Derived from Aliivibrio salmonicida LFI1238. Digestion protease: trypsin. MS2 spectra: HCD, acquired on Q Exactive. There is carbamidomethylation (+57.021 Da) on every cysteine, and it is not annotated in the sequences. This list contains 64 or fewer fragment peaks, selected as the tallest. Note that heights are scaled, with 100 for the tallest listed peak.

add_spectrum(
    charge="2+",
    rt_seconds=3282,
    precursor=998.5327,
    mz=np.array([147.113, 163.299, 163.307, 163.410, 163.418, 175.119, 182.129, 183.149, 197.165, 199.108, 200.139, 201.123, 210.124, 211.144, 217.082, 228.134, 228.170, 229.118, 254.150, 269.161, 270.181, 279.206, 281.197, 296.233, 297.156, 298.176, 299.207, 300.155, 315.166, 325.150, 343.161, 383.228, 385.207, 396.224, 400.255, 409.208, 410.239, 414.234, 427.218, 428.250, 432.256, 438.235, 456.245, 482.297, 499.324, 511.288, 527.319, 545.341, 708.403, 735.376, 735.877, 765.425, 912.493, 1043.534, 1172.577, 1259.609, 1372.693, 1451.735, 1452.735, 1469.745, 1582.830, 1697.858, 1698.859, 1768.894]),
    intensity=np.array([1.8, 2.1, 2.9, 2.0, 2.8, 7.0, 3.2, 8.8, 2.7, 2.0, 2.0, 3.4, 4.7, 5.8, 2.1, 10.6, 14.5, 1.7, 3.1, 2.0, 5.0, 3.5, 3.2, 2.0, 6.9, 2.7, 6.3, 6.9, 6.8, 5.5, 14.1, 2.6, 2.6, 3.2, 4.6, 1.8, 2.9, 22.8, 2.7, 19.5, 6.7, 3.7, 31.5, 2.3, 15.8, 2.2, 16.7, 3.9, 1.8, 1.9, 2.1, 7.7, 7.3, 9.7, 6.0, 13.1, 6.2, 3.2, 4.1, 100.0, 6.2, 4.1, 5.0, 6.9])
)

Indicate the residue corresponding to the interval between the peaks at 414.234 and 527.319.
The gap amounts to 113.085; the matching residue is leucine or isoleucine (L/I) at residue mass 113.084.

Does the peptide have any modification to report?
Nope.

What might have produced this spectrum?
VKADIPLSEMFGYIGSLR
Probability correct: 99%

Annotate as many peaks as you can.
1469.745 → y13
414.234 → b4
428.250 → int KADI
527.319 → b5
499.324 → a5
228.170 → b2
1259.609 → y11
1043.534 → y9
765.425 → y7
912.493 → y8
175.119 → y1
300.155 → int ADI
1768.894 → y16
315.166 → int KAD
432.256 → y4
299.207 → b3
1372.693 → y12
1582.830 → y14
1172.577 → y10
211.144 → b2-NH3
1698.859 → y15 iso1
1697.858 → y15
1452.735 → b13 iso1
545.341 → y5
201.123 → int LS
1451.735 → b13
396.224 → b4-H2O
281.197 → b3-H2O
298.176 → int PLS
427.218 → int PLSE
735.877 → y13^2 iso1
217.082 → int SE
200.139 → int KA
735.376 → y13^2
708.403 → y6
229.118 → int DI

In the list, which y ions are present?
y1, y4, y5, y6, y7, y8, y9, y10, y11, y12, y13, y14, y15 and y16.